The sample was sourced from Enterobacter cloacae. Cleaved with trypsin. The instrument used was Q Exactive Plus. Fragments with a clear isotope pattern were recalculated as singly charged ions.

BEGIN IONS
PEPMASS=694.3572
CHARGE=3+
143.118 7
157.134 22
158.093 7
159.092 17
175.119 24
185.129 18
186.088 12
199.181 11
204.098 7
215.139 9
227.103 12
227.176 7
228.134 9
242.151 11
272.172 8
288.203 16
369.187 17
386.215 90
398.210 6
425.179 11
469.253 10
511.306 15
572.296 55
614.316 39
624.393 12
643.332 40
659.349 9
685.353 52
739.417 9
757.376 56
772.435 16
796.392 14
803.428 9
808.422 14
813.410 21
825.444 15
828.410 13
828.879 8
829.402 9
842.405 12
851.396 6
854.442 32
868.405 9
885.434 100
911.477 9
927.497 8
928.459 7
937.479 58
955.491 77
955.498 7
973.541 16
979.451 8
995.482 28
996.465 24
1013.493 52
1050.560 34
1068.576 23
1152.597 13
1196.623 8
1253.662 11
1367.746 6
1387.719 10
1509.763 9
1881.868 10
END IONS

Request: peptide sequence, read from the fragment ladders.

The neutral mass is 2080.050 Da for the 3+ precursor at m/z 694.3572.

y ladder (C-terminus first), start = water + proton (19.018):
y1 175.119: +156.101 = R
y3 386.215: +211.096 = a gap that could be N + P
y4 572.296: +186.081 = W
y5 643.332: +71.036 = A
y6 757.376: +114.044 = N
y7 828.410: +71.034 = A
y8 885.434: +57.024 = G
y9 1013.493: +128.059 = Q
What remains between the final y ion and the whole peptide (MH+)? 1067.56 = a stretch that the mass alone does not identify

Series: b; read from: N-terminus; start: a proton (1.007):
b2 227.176: +226.169 = maybe L/I + L/I
b4 511.306: +284.130 = a gap that could be F + H
b5 624.393: +113.087 = L/I
b6 739.417: +115.024 = D
b7 854.442: +115.025 = D
b8 955.491: +101.049 = T
b9 1068.576: +113.085 = L/I
b10 1196.623: +128.047 = Q
b11 1253.662: +57.039 = G
b(n) 1509.763: +256.101 = maybe Q + Q

Putting the steps together: (226.169 Da)(284.130 Da)LDDTLQGANAW(211.096 Da)R. This is not a full sequence. Read L as L or I.

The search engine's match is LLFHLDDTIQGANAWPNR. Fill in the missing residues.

226.169: LL, 226.168 by calculation
284.130: FH, 284.127 by calculation
211.096: PN, 211.096 by calculation
Its calculated mass is 2080.049 Da, and the precursor gives 2080.050.

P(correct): 99%
Fragment assignments: 885.43 -> y8 | 386.22 -> y3 | 955.49 -> b8 | 937.48 -> b8-H2O | 757.38 -> y6 | 572.30 -> y4 | 1013.49 -> y9 | 643.33 -> y5 | 614.32 -> y11^2+ | 1050.56 -> b9-H2O | 854.44 -> b7 | 175.12 -> y1 | 996.47 -> y9-NH3 | 1068.58 -> b9 | 369.19 -> y3-NH3 | 159.09 -> immonium W | 511.31 -> b4 | 828.41 -> y7 | 186.09 -> int QG | 624.39 -> b5 | 199.18 -> a2 | 1253.66 -> b11 | 242.15 -> int IQ | 868.41 -> y8-NH3 | 739.42 -> b6 | 215.14 -> int TI | 1509.76 -> b14 | 1196.62 -> b10 | 927.50 -> a8 | 227.18 -> b2 | 158.09 -> y1-NH3